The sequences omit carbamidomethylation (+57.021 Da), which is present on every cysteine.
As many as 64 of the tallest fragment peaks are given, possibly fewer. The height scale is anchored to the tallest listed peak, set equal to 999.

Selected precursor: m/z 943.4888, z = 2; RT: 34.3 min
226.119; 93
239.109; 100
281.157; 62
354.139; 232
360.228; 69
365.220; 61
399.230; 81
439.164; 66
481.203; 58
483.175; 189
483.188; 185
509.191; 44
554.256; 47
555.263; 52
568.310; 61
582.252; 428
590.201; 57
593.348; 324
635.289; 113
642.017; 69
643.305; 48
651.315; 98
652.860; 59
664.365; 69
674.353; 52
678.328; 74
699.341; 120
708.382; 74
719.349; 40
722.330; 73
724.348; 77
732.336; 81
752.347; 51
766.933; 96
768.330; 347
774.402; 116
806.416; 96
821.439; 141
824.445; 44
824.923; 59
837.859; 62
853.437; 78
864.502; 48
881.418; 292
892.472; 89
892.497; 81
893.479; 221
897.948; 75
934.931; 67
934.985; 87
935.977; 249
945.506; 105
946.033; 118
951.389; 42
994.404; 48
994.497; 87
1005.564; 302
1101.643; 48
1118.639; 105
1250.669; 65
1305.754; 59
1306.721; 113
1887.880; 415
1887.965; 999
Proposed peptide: THDEVWILANNHPIAR, 99%
Monoisotopic mass: 1884.9595 Da
Precursor error: +1.9 ppm
Explained intensity: 38%
Cleavages seen: 9 of 15
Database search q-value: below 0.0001
Taxon: Caulobacter vibrioides
Annotation: 593.348 = y5, 821.439 = y7, 892.472 = y8, 1005.564 = y9, 1118.639 = y10, 652.860 = y11^2, 766.933 = y13^2, 824.445 = y14^2, 239.109 = b2, 354.139 = b3, 483.188 = b4, 582.252 = b5, 768.330 = b6, 881.418 = b7, 994.497 = b8, 554.256 = a5, 934.985 = precursor-17^2, 481.203 = int. HDEV

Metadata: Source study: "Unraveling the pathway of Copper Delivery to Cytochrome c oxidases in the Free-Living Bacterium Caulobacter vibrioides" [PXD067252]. The sample analysed here came from Caulobacter vibrioides NA1000. The sample: strain: NA1000; material: whole cells. enzyme=trypsin. Spectra were acquired on timsTOF Pro.